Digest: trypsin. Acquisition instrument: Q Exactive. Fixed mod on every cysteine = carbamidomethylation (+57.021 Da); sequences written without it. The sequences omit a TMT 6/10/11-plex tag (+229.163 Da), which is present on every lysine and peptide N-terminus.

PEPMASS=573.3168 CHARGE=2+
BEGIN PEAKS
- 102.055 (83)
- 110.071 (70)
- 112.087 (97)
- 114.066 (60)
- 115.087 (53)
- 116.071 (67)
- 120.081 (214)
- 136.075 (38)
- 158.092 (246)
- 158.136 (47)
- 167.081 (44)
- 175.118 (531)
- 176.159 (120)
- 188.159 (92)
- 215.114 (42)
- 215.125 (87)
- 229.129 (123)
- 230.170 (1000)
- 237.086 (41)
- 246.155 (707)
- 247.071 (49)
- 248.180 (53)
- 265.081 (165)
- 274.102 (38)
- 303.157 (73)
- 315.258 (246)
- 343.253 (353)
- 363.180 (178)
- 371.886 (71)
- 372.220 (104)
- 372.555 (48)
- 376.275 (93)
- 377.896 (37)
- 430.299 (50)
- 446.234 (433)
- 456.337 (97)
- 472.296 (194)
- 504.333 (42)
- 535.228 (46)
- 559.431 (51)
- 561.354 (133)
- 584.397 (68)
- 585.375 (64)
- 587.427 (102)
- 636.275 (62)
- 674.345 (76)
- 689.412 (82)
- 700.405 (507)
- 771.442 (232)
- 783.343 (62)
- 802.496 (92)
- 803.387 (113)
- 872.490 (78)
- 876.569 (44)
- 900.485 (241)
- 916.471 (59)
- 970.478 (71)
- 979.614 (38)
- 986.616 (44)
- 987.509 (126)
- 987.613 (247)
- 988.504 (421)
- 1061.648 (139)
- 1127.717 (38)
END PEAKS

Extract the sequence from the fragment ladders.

The neutral mass is 1144.619 Da for the 2+ precursor at m/z 573.3168.

y series, read from the C-terminus, beginning at water plus a proton (19.018):
y1 175.118: +156.100 = R
y2 246.155: +71.037 = A
y4 446.234: +200.079 = tentatively A + E, order unknown
y6 674.345: +228.111 = tentatively D + L/I, or E + V, or M + P, order unknown
y7 803.387: +129.042 = E
Taking the last y ion from MH+ leaves 342.24 = L/I with the terminal +229.16

Stepping through the b ions from the N-terminus, beginning from a proton (1.007):
b1 343.253: +342.246 = L/I with the terminal +229.16
b2 472.296: +129.043 = E
b3 585.375: +113.079 = L/I
b4 700.405: +115.030 = D
b5 771.442: +71.037 = A
b6 900.485: +129.043 = E
Remainder from the last b ion to MH+ minus water: 227.13 = tentatively A + R, or L/I + N, or Q + V, order unknown

The assignment is IEIDAEAR, and calculation gives its mass as 1144.629 Da. These steps cannot tell L from I.

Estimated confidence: 0.90
Peak labels:
* 102.055 = imm(E)
* 112.087 = imm(R-NH3)
* 158.092 = y1-NH3
* 175.118 = y1
* 229.129 = y2-NH3
* 230.170 = whole tag
* 246.155 = y2
* 315.258 = a1
* 343.253 = b1
* 446.234 = y4
* 472.296 = b2
* 585.375 = b3
* 674.345 = y6
* 700.405 = b4
* 771.442 = b5
* 803.387 = y7
* 872.490 = a6
* 900.485 = b6